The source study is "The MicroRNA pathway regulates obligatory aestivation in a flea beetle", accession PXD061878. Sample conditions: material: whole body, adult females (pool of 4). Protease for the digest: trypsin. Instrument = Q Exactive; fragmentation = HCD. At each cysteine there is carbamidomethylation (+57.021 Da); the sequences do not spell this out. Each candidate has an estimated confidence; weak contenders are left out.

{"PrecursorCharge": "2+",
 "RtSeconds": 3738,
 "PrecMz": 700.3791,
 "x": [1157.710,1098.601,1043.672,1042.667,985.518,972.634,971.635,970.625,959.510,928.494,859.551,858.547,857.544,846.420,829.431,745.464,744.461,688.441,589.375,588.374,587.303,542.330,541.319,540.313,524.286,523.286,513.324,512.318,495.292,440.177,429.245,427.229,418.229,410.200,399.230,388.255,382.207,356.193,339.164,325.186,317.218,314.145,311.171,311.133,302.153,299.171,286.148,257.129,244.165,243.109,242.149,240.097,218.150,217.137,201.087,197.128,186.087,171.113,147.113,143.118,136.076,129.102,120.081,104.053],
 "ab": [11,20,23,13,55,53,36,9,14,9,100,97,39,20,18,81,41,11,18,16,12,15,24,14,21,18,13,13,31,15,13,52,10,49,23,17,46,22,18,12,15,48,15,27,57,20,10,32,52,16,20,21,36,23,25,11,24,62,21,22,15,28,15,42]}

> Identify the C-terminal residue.
Lysine, symbol K.

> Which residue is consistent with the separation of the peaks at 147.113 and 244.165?
That is a gap of 97.052, so it matches proline (P) (residue mass 97.053).

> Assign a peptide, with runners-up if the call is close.
GLMIGVELVEDPK (almost certain)

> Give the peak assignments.
104.053	M immonium
129.102	y1-H2O
143.118	a2
147.113	y1
171.113	b2
244.165	y2
302.153	b3
587.303	y5
829.431	y7
928.494	y8
985.518	y9
1098.601	y10
Another precursor seems to contribute: LGANAILGVSLAVAK [z=2] - y2 218.150, b3 242.149, y3 317.218, b4 356.193, y4 388.255, b5 427.229, b6 540.313, y6 588.374, y8 744.461, y9 857.544, y10 970.625